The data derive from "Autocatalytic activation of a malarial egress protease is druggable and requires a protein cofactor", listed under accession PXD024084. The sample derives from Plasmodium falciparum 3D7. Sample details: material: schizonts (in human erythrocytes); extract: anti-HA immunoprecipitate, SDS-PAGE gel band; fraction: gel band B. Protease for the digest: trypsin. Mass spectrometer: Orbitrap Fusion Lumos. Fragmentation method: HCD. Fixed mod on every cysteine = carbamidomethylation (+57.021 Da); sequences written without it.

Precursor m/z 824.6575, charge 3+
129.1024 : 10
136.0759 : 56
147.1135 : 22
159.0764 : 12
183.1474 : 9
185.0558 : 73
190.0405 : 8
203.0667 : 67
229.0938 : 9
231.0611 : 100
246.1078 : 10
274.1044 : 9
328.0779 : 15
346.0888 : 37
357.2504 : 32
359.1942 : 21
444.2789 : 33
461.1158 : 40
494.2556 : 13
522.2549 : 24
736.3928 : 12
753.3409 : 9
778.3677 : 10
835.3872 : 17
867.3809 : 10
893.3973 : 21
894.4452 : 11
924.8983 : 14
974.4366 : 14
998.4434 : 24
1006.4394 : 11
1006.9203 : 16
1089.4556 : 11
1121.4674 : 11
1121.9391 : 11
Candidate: DDDDYDNNSYEKDM(ox)YESPIK (prob. 0.99)
PTMs: oxidation on M14 | Theoretical neutral mass: 2470.9595 Da | Error: -3.6 ppm | Share of listed intensity explained: 69% | Cleavages seen: 11 of 19 | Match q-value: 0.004 | Protein match: Serine-repeat antigen protein 6 (SERA6, Q9TY96) | Species: Plasmodium falciparum | Termini: one end was not made by the enzyme
Explained peaks:
129.1024 y1-H2O
136.0759 imm(Y)
147.1135 y1
203.0667 a2
229.0938 int. NN
231.0611 b2
328.0779 b3-H2O
346.0888 b3
357.2504 y3
444.2789 y4
461.1158 b4
736.3928 y6
753.3409 y12++
835.3872 y14-CH4SO++
867.3809 y14++
924.8983 y15++
974.4366 y16-CH4SO++
998.4434 y8
1006.4394 y16++
1089.4556 y18-CH4SO++
1121.4674 y18++